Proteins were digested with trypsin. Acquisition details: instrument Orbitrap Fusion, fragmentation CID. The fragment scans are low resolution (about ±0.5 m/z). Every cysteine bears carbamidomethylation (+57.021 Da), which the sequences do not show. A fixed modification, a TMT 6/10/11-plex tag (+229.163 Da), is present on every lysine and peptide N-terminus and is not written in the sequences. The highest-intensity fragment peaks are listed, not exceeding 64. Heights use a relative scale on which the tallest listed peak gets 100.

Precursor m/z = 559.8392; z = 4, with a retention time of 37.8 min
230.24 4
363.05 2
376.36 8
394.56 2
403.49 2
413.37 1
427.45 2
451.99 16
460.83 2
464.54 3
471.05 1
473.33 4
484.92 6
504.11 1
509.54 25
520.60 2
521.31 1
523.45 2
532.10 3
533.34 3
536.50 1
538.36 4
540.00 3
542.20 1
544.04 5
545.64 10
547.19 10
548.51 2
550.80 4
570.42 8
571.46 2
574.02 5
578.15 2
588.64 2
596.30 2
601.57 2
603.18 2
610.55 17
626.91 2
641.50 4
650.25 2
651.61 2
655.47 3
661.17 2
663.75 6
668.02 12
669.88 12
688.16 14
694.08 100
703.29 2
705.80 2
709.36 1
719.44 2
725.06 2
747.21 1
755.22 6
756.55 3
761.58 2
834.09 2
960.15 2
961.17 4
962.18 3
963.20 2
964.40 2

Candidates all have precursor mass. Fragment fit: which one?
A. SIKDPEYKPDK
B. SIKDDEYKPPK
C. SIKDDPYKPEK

Result: B, SIKDDEYKPPK.

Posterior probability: 99%
Fragment assignments: [(376.36, "y1"), (451.99, "b4^2"), (464.54, "y4^2"), (473.33, "y2"), (509.54, "b5^2"), (545.64, "y5^2"), (570.42, "y3"), (571.46, "y3 13C"), (574.02, "b6^2"), (610.55, "y6^2"), (655.47, "b7^2"), (668.02, "y7^2"), (834.09, "b8^2")]